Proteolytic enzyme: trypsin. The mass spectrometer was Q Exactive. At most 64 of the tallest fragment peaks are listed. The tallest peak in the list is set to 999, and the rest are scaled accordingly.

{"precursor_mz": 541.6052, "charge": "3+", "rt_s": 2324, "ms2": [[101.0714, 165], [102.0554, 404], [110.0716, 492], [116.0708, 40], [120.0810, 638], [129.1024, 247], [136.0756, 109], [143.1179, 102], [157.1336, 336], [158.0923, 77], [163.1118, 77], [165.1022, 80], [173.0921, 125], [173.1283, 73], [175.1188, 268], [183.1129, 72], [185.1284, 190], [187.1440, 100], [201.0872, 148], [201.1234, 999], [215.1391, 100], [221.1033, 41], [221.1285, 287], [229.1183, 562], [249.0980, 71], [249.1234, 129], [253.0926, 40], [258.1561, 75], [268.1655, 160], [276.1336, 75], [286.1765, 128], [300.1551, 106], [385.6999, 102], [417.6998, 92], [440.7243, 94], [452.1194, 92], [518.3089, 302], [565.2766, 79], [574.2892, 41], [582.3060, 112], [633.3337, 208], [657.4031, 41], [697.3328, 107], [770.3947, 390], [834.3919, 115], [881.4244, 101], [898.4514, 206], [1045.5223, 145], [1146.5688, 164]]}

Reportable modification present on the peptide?
Yes, the peptide carries oxidation on M12.

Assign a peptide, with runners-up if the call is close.
VEALTFQHDFLM(ox)R
Match probability: 0.99

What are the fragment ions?
y1 175.1188, y4 582.3060, y5 697.3328, y6 834.3919, y6^2+ 417.6998, b2 229.1183, b3 300.1551, y1-NH3 158.0923, y2-CH4SO 258.1561, y4-CH4SO 518.3089, y4-NH3 565.2766, y5-CH4SO 633.3337, y6-CH4SO 770.3947, y6-CH4SO^2+ 385.6999, y7-CH4SO 898.4514, y8-CH4SO 1045.5223, y9-CH4SO 1146.5688, a2 201.1234, int(AL-CO) 157.1336, int(EA-CO) 173.0921, int(AL) 185.1284, int(LT-CO) 187.1440, int(EA) 201.0872, int(LT) 215.1391, int(TF-CO) 221.1285, int(TF) 249.1234, int(HD) 253.0926, int(ALT-H2O) 268.1655, int(FQ) 276.1336, int(ALT) 286.1765, Q immonium 101.0714, E immonium 102.0554, H immonium 110.0716, F immonium 120.0810

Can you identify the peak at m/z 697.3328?
m/z 697.3328 corresponds to y5, i.e. the last 5 residues (DFLMR), charge 1+.

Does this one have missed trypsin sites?
Count: 0.

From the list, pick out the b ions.
b2 and b3.

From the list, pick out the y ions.
y1, y4, y5 and y6.